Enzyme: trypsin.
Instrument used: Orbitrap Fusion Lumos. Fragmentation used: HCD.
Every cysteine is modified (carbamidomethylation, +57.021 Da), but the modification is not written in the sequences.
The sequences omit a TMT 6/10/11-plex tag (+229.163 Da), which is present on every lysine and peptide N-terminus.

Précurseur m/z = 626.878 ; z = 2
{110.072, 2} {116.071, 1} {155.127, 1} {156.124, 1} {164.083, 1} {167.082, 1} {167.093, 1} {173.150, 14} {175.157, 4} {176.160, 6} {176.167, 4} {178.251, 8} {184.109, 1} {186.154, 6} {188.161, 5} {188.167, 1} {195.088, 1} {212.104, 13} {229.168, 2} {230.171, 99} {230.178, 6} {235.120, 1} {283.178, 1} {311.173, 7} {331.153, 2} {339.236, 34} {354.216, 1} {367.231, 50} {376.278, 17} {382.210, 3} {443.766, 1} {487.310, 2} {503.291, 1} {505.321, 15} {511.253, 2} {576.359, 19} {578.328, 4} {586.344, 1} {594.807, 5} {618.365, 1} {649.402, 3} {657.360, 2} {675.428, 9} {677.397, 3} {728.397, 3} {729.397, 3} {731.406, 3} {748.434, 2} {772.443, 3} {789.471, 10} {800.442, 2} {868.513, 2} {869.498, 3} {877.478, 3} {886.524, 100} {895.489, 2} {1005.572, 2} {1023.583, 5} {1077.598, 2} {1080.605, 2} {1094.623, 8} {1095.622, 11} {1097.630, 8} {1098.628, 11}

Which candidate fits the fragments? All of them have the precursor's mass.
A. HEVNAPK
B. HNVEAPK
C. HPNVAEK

The answer is C.

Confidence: 99%
Matched peaks:
110.072,immonium H
184.109,int(PN-CO)
212.104,int(PN)
230.171,tag ion
311.173,int(PNV)
339.236,a1
367.231,b1
376.278,y1
382.210,int(PNVA)
443.766,y6^2+
487.310,y2-H2O
505.321,y2
511.253,int(PNVAE)
576.359,y3
578.328,b3
618.365,prec-NH3^2+
649.402,a4
675.428,y4
677.397,b4
731.406,b5-NH3
748.434,b5
772.443,y5-NH3
789.471,y5
868.513,y6-H2O
869.498,y6-NH3
877.478,b6
886.524,y6